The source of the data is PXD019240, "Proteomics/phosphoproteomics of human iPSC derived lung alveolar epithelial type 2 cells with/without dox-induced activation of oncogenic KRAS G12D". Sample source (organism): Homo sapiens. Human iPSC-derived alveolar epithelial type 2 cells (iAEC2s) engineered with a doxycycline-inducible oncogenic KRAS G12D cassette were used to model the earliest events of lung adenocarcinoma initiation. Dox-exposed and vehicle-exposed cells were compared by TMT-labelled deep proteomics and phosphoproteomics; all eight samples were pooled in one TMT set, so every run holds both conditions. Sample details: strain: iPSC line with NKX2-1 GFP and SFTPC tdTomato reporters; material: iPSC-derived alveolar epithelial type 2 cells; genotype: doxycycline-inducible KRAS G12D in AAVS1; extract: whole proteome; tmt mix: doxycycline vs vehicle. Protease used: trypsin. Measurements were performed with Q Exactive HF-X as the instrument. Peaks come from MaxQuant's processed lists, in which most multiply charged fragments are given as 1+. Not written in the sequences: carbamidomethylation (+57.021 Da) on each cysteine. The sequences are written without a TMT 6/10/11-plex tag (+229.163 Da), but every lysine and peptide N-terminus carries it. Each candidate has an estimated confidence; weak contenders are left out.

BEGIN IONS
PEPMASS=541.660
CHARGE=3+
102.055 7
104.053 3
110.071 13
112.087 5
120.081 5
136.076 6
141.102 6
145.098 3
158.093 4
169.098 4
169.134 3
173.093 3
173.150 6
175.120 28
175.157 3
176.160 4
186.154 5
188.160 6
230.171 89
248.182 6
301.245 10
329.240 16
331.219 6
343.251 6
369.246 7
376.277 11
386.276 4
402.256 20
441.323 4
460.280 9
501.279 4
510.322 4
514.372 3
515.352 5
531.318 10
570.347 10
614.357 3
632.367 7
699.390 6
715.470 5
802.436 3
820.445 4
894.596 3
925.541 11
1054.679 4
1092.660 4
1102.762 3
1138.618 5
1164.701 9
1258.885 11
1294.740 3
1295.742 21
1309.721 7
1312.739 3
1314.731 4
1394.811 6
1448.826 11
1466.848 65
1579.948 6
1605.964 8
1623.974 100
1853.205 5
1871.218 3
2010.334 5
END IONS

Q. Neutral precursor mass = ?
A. (m/z − 1.00728) × 3 = 1621.958 Da.

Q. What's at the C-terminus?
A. Arginine [R].

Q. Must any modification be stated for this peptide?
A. No reportable modification.

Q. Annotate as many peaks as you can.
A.
y1 +R 175.120
y8 1092.660
y10 +MA 1294.740
b1 +V 329.240
b2 +M 460.280
b3 +A 531.318
b4 +T 632.367
b6 +TS 820.445
y1-NH3 158.093
y2-H2O 514.372
y2-NH3 515.352
y4-NH3 715.470
b4-H2O 614.357
b6-H2O 802.436
a1 301.245
Imm-M 104.053
Imm-R-NH3 112.087
tag ion 230.171

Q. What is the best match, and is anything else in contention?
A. VMATTSASLKR
Certainty: 99%